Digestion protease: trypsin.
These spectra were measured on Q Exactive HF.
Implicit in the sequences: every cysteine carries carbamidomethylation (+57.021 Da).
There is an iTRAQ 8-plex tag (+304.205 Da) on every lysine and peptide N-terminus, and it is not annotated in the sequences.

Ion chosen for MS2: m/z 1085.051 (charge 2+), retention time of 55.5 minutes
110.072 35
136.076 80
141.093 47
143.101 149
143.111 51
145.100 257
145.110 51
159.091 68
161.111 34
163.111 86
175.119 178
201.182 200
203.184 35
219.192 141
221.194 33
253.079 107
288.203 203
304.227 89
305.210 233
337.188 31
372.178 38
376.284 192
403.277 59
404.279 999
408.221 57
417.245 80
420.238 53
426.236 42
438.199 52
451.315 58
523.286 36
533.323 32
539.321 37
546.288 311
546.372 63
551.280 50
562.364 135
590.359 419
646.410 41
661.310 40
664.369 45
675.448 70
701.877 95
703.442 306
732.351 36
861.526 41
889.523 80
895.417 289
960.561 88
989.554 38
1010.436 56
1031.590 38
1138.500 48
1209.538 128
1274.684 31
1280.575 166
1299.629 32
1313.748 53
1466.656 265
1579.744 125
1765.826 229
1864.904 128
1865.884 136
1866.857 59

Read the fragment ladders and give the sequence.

The precursor ion at m/z 1085.051 carries charge 2+, so its neutral mass is 2168.087 Da.

y ladder, read from the C-terminal end, beginning with water plus a proton (19.018):
y1 175.119: +156.101 = R
y2 288.203: +113.084 = L/I
y3 417.245: +129.042 = E
y4 546.288: +129.043 = E
y5 661.310: +115.022 = D
y6 732.351: +71.041 = A
y7 895.417: +163.066 = Y
y8 1010.436: +115.019 = D
y9 1138.500: +128.064 = Q
y10 1209.538: +71.038 = A
y11 1280.575: +71.037 = A
y12 1466.656: +186.081 = W
y13 1579.744: +113.088 = L/I
y14 1765.826: +186.082 = W
Remaining mass between the last y ion and MH+: 403.27 = V with the terminal +304.21

Stepping through the b ions from the N-terminus, beginning from a proton (1.007):
b1 404.279: +403.272 = V with the terminal +304.21
b2 590.359: +186.080 = W
b3 703.442: +113.083 = L/I
b4 889.523: +186.081 = W
b5 960.561: +71.038 = A
b6 1031.590: +71.029 = A
b8 1274.684: +243.094 = perhaps D + Q, or E + N, or G + W (order unknown)

Result: VWIWAAQDYADEELR, 2168.085 Da (calculated). Caveat: nothing in these steps tells L from I.

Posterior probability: 99%
Peak labels:
m/z 175.119: y1
m/z 288.203: y2
m/z 417.245: y3
m/z 546.288: y4
m/z 661.310: y5
m/z 732.351: y6
m/z 895.417: y7
m/z 1010.436: y8
m/z 1138.500: y9
m/z 1209.538: y10
m/z 1280.575: y11
m/z 1466.656: y12
m/z 1579.744: y13
m/z 1765.826: y14
m/z 404.279: b1
m/z 590.359: b2
m/z 703.442: b3
m/z 889.523: b4
m/z 960.561: b5
m/z 1031.590: b6
m/z 1274.684: b8
m/z 376.284: a1
m/z 562.364: a2
m/z 675.448: a3
m/z 861.526: a4
m/z 372.178: EEL internal
m/z 136.076: immonium Y
m/z 159.091: immonium W